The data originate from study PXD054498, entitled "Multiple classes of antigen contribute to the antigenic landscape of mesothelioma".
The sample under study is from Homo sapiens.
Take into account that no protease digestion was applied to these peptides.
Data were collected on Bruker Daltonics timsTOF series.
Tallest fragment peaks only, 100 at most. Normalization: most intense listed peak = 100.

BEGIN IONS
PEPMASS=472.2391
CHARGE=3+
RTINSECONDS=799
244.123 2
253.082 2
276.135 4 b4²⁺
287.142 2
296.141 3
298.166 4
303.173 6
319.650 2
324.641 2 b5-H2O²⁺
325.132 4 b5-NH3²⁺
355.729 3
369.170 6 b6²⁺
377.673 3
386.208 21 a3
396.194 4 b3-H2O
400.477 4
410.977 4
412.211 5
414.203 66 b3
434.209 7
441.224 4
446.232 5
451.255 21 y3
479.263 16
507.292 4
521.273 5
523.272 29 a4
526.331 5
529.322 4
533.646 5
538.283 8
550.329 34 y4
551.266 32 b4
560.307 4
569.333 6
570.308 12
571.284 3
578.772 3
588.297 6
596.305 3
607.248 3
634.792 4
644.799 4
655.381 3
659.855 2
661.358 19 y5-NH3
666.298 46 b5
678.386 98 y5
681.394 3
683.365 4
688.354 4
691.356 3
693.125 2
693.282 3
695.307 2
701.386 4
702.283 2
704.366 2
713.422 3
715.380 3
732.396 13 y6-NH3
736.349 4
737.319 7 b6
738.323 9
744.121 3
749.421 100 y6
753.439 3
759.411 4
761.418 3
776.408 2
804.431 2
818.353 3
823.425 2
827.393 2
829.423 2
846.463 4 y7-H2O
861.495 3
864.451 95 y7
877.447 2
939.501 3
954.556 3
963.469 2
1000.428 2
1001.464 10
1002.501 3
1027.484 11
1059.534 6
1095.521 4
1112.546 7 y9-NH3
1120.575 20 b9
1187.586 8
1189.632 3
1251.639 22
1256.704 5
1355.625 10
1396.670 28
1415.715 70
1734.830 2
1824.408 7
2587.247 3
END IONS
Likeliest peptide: REQHDAQVRLY (prob. 99%)
Mods: none
Molecular formula: C60H95N21O19
Calculated mass: 1413.7113 Da
Precursor mass error: -11.2 ppm
Backbone bonds with an ion: 7 of 10
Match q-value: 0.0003
Measured neutral mass: 1413.695 Da
Residues the ladder does not order: R1-Q3, L10-Y11